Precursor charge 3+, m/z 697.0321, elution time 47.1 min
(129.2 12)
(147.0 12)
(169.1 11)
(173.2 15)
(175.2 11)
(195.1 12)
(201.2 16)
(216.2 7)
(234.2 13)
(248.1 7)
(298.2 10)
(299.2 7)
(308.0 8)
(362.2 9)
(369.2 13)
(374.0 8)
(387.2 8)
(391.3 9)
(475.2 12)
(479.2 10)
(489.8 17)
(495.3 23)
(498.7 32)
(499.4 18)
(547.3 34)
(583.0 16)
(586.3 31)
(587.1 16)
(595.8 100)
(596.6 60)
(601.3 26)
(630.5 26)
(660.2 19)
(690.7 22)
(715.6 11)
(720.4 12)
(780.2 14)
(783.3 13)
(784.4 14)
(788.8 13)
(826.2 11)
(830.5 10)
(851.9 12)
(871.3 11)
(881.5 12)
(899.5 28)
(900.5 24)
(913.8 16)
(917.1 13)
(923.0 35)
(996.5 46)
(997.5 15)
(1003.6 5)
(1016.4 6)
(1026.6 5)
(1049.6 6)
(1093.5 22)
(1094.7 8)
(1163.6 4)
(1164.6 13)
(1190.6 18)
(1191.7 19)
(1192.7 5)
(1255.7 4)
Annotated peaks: y1 at 147.0, y2 at 248.1, y5 at 586.3, y8 at 899.5, y15²⁺ at 788.8, y20²⁺ at 1016.4, b3 at 216.2, b11²⁺ at 498.7, y7-H2O at 784.4, y16-H2O²⁺ at 830.5, b6-H2O at 495.3, b2 or y1-H2O at 129.2, y10²⁺ or b12²⁺ at 547.3, y11²⁺ or b13²⁺ at 595.8, y8-H2O or b10-H2O at 881.5, y9 or b11 at 996.5, y10 or b12 at 1093.5, y11 or b13 at 1190.6
Plausible peptides:
1. GASPVTPSTTPPPPTDPQLTK: confident
PTMs: none | Formula: C92H149N23O32 | Theoretical neutral mass: 2088.0739 Da | Error: +0.3 ppm | Explained intensity: 40% | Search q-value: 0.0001 | Taxon: Mus musculus | Precursor neutral mass: 2088.074 Da

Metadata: Material from Mus musculus was analysed. The sample: strain: Swiss; material: brain synaptic membrane fraction; time: postnatal day 15; extract: immunoprecipitation, on-bead tryptic digest. The peptides come from proteins digested with trypsin. Run on Orbitrap Fusion Lumos, fragmented with HCD. The fragment scans are low resolution (about ±0.5 m/z).